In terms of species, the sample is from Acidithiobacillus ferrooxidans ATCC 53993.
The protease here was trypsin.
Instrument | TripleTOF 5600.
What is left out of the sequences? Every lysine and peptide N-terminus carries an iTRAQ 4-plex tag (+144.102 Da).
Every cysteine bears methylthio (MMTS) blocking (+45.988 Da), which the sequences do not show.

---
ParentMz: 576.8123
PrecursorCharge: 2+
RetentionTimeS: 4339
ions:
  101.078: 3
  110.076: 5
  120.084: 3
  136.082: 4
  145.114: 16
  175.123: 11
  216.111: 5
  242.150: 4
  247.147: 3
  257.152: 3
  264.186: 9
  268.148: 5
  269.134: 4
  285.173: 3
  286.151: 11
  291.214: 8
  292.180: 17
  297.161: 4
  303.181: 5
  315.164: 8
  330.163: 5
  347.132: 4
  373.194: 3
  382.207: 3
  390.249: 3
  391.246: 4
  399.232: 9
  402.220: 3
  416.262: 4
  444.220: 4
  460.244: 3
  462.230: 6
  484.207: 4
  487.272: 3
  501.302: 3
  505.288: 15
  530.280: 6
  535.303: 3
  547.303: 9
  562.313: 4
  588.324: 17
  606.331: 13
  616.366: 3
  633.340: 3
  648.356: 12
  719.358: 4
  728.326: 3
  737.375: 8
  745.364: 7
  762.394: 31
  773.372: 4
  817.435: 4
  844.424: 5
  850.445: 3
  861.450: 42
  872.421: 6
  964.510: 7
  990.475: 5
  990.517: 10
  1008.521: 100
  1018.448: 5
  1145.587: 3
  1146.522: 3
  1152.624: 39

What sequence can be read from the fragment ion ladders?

A precursor at m/z 576.8123 with charge 2+ means a neutral mass of 1151.610 Da.

y ladder, read from the C-terminal end, beginning with water plus a proton (19.018):
y2 303.181: +284.163 = a mass that would fit Q + R
y3 416.262: +113.081 = L/I
y4 547.303: +131.041 = M
y5 648.356: +101.053 = T
y6 762.394: +114.038 = N
y7 861.450: +99.056 = V
End of the y ladder to MH+: 291.17 = F with the terminal +144.10

The b ions, taken from the N-terminus, build up from a proton (1.007):
b1 292.180: +291.173 = F with the terminal +144.10
b2 391.246: +99.066 = V
b3 505.288: +114.042 = N
b4 606.331: +101.043 = T
b5 737.375: +131.044 = M
b6 850.445: +113.070 = L/I
From the last b ion up to MH+ less water: 284.16 = a mass that would fit Q + R

The steps fix FVNTML[284.163], where a mass stands for residues that they leave open. L is written for L/I.

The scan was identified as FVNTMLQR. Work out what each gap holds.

Gap 284.163 -> QR (284.160)
Peptide mass: 1151.624 Da (calculated).

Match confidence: 99%
Annotation: 242.150 internal LQ, 264.186 a1, 286.151 y2-17, 292.180 b1, 303.181 y2, 315.164 internal VNT, 373.194 y6-17^2, 391.246 b2, 399.232 y3-17, 416.262 y3, 487.272 b3-18, 505.288 b3, 530.280 y4-17, 547.303 y4, 588.324 b4-18, 606.331 b4, 648.356 y5, 719.358 b5-18, 737.375 b5, 745.364 y6-17, 762.394 y6, 844.424 y7-17, 850.445 b6, 861.450 y7, 1152.624 parent